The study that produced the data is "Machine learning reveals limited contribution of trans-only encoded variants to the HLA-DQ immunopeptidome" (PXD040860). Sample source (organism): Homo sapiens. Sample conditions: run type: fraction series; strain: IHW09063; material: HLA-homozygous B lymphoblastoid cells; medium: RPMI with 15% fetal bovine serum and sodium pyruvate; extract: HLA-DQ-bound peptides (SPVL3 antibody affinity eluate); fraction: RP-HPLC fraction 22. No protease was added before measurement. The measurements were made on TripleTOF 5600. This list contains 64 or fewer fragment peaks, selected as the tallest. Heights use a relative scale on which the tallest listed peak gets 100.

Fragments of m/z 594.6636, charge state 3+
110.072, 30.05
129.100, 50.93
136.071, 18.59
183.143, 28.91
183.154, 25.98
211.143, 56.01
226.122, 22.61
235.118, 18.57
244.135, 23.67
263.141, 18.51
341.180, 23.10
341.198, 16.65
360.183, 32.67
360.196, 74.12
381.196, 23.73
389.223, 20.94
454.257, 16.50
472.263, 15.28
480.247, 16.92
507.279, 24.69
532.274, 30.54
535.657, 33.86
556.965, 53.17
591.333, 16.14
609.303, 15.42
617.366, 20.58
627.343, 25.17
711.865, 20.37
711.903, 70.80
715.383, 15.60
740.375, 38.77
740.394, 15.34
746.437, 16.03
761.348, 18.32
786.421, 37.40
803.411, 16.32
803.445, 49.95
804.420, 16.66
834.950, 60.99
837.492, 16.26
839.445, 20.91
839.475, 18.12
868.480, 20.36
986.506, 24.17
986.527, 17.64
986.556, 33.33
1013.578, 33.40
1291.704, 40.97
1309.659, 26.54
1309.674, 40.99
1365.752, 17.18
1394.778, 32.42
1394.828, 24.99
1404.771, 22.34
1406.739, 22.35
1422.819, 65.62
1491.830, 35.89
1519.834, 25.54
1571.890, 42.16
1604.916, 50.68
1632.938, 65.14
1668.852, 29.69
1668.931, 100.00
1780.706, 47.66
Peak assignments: 263.141 y2+ +LM | 360.196 y3+ +P | 740.375 y6+ +KDH | 839.445 y7+ +V | 986.506 y8+ +F | 786.421 y13++ | 1668.852 y14+ +P | 834.950 y14++ | 556.965 y14+++ | 211.143 b2+ +LP | 454.257 b4+ +DK | 472.263 b8++ | 1422.819 b12+ | 711.903 b12++ | 1519.834 b13+ +P | 1632.938 b14+ +L | 1404.771 b12-H2O+ | 183.154 a2+ | 1394.778 a12+ | 1491.830 a13+ | 1604.916 a14+ | 341.180 internal PDK | 389.223 internal LQF | 110.072 imm(H)
Top hit: LPDKTLQFVKDHPLM (prob. 99%)
Explained intensity: 46%
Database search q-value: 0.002
Protein: Semaphorin-4D (SEMA4D, Q92854)
Species: Homo sapiens
Measured neutral mass: 1780.969 Da
Residues the ladder does not order: D3-K4, T5-Q7, K10-H12